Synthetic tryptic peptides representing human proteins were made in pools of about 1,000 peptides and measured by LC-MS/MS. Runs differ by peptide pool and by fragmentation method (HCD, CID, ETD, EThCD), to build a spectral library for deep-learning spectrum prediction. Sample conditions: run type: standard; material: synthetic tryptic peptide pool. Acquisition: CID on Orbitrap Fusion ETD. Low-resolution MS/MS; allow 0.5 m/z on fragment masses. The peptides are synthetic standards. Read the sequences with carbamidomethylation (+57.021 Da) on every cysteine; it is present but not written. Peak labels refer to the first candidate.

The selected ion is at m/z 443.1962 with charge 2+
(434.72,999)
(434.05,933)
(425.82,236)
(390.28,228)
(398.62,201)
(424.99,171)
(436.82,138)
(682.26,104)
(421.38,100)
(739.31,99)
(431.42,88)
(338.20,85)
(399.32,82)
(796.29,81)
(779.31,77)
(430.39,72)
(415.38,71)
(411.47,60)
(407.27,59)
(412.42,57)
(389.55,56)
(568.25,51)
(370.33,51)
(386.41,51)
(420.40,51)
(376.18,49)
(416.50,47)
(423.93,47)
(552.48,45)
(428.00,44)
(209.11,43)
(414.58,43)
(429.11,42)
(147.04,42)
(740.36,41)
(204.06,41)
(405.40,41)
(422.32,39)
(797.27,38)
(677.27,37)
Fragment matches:
147.04,y2 +GA
204.06,y3 +G
677.27,y7
209.11,b2 +AH
421.38,b4 +PD
568.25,b5 +F
682.26,b6 +N
739.31,b7 +G
796.29,b8 +G
779.31,b8-NH3
398.62,b8++ or y8-H2O++
434.05,precursor-H2O++
422.32,b4 isotope
740.36,b7 isotope
Sequence: AHPDFNGGA, 99%
Calculated mass: 884.3777 Da | Matched intensity: 39% | Bonds covered: 6 of 8 | Neutral mass: 884.378 Da | Order not shown by the fragments: A1-H2, P3-D4